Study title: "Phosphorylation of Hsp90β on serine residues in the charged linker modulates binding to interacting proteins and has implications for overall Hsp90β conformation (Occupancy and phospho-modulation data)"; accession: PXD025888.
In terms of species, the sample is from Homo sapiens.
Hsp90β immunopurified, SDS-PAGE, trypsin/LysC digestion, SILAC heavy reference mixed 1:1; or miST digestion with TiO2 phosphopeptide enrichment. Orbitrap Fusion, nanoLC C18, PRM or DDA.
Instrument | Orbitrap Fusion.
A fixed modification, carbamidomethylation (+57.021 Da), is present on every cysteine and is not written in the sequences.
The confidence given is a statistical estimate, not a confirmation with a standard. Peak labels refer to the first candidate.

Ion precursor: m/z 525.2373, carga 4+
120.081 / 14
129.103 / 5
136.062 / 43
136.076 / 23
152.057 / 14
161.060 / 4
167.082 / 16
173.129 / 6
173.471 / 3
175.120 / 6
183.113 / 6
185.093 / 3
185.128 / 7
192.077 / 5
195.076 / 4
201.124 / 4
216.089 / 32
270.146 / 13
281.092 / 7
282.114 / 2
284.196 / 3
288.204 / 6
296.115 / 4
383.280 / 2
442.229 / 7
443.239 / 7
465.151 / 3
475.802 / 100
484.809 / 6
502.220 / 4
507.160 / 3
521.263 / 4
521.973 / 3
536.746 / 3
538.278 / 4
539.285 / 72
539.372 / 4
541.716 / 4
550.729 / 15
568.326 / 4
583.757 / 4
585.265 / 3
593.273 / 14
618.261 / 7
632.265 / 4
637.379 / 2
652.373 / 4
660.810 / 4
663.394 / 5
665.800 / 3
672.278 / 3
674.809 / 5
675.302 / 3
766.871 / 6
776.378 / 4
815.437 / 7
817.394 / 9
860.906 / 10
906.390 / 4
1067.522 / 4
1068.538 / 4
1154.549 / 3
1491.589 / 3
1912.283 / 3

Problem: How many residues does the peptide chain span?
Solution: Number of residues: 18.

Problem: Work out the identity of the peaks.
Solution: 185.13: y1 +R[Label:13C(6)15N(4)]; 442.23: y3 +QE; 539.29: y4 +P; 270.15: y4^2; 652.37: y5 +L; 815.44: y6 +Y; 1067.52: y8 +HD; 1154.55: y9 +S; 766.87: y13^2; 817.39: y14^2 +T; 860.91: y15^2 +S; 281.09: b2 +LS[Phospho]; 183.11: b2-98; 593.27: b12-98^2; 674.81: b13-98^2; 136.08: Imm-Y; 675.30: b13-98^2 13C; 1068.54: y8 13C

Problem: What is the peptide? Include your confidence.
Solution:
1) LS[Phospho]PSTSGPHSHDYLPQER[Label:13C(6)15N(4)] (95%)

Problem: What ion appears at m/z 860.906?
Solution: The m/z 860.906 peak is y15^2, meaning the last 15 residues (STSGPHSHDYLPQER), charge 2+.

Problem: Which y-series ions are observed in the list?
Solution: y1, y3, y4, y5, y6, y8, y9, y13, y14 and y15.

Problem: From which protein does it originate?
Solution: Helicase MOV-10 (MOV10, Q9HCE1), residues 968 to 985.